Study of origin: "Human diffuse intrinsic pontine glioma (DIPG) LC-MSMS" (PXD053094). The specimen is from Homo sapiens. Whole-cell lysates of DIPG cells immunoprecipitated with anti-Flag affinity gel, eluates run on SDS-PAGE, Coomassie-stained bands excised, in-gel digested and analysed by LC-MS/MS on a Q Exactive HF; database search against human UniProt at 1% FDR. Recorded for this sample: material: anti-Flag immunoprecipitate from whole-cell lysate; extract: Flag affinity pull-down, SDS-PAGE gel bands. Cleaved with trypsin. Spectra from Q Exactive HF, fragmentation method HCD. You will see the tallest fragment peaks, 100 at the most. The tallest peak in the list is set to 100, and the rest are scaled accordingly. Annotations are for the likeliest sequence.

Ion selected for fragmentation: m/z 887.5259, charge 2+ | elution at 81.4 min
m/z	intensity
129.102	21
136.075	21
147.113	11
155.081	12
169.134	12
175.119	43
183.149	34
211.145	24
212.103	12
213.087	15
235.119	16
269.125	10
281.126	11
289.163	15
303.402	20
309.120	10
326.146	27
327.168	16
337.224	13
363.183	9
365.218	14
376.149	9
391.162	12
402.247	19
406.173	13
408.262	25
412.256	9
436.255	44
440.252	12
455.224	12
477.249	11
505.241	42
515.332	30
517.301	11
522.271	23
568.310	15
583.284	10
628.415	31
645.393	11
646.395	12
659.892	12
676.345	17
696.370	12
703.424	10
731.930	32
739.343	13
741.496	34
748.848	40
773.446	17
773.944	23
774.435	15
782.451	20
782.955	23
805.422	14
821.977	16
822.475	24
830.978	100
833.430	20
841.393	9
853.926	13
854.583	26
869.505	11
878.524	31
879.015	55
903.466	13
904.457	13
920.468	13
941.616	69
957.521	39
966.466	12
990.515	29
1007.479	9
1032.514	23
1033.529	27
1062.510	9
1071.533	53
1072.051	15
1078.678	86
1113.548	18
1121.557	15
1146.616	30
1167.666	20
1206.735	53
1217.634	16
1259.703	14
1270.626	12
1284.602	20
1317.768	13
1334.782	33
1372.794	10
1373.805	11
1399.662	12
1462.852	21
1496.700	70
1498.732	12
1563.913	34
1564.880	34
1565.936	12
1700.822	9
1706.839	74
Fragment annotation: 175.119 -> y1 | 289.163 -> y2 | 402.247 -> y3 | 515.332 -> y4 | 628.415 -> y5 | 741.496 -> y6 | 854.583 -> y7 | 941.616 -> y8 | 1078.678 -> y9 | 1206.735 -> y10 | 1334.782 -> y11 | 703.424 -> y12++ | 1462.852 -> y13 | 731.930 -> y13++ | 1563.913 -> y14 | 782.451 -> y14++ | 830.978 -> y15++ | 211.145 -> b2 | 440.252 -> b5 | 568.310 -> b6 | 696.370 -> b7 | 833.430 -> b8 | 920.468 -> b9 | 1146.616 -> b11 | 1259.703 -> b12 | 1372.794 -> b13 | 1317.768 -> y11-NH3 | 773.446 -> y14-H2O++ | 773.944 -> y14-NH3++ | 821.977 -> y15-H2O++ | 822.475 -> y15-NH3++ | 183.149 -> a2 | 412.256 -> a5 | 878.524 -> parent-H2O++ | 879.015 -> parent-NH3++ | 327.168 -> internal PTGA | 455.224 -> internal PTGAQ | 583.284 -> internal PTGAQQ | 782.955 -> y14++ 13C | 1373.805 -> b13 13C
Putative IDs:
* LPTGAQQHSILLLLNR, probability 0.99
Modified residues: none
Formula: C79H136N24O22
Theoretical neutral mass: 1773.0261 Da
Share of listed intensity explained: 49%
Bond coverage: 15 of 15
Species: Homo sapiens
Precursor neutral mass: 1773.037 Da
Residues whose order the peaks leave open: none